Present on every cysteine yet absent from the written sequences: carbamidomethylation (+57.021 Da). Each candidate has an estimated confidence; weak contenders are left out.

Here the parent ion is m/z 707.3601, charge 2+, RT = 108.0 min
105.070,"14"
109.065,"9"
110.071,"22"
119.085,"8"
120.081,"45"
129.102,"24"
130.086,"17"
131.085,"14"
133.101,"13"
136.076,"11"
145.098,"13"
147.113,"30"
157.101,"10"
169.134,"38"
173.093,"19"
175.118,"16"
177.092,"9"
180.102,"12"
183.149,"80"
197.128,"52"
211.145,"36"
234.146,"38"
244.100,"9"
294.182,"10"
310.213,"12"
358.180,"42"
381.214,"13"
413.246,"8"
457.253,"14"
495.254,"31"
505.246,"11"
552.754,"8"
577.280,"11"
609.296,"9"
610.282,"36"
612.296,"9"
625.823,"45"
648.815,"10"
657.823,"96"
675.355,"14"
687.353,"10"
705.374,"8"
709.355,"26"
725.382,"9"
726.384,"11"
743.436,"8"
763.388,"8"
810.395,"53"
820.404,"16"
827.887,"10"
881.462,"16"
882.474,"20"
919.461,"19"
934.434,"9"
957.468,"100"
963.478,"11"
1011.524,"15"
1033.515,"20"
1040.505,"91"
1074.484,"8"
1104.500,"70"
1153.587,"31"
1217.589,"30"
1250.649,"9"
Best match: VPIM(ox)FTVDNFSK
Estimated probability: 99%
Molecular formula: C65H100N14O19S
Calculated monoisotopic mass: 1412.7010 Da
Error: +3.3 ppm
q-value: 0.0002
Protein match: Small ribosomal subunit protein mS29 (RSM23, Q01163)
Protein positions: 285-296
Organism: Saccharomyces cerevisiae
Observed mass: 1412.706 Da
Order not shown by the fragments: none
Marked peaks: 120.081 -> immonium F | 129.102 -> y1-H2O | 130.086 -> y1-NH3 | 147.113 -> y1 | 169.134 -> a2 | 183.149 -> int. PI-CO | 197.128 -> b2 | 211.145 -> int. PI | 234.146 -> y2 | 310.213 -> b3 | 358.180 -> int. PIM(ox) | 381.214 -> y3 | 457.253 -> b4 | 495.254 -> y4 | 505.246 -> int. PIM(ox)F | 552.754 -> y9^2 | 609.296 -> y10^2 | 610.282 -> y5 | 625.823 -> y11-CH4SO^2 | 648.815 -> y11-H2O^2 | 657.823 -> y11^2 | 675.355 -> parent-CH4SO^2 | 687.353 -> b6-H2O | 705.374 -> b6 | 709.355 -> y6 | 810.395 -> y7 | 919.461 -> b8 | 957.468 -> y8 | 1033.515 -> b9 | 1040.505 -> y9-CH4SO | 1104.500 -> y9 | 1153.587 -> y10-CH4SO | 1217.589 -> y10 | 1250.649 -> y11-CH4SO

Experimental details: The sample originates from Saccharomyces cerevisiae. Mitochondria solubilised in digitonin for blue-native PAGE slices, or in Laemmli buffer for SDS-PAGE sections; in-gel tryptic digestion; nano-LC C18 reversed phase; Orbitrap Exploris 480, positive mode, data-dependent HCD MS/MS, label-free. Sample conditions: material: mitochondria. enzyme=trypsin. Recorded on Orbitrap Exploris 480.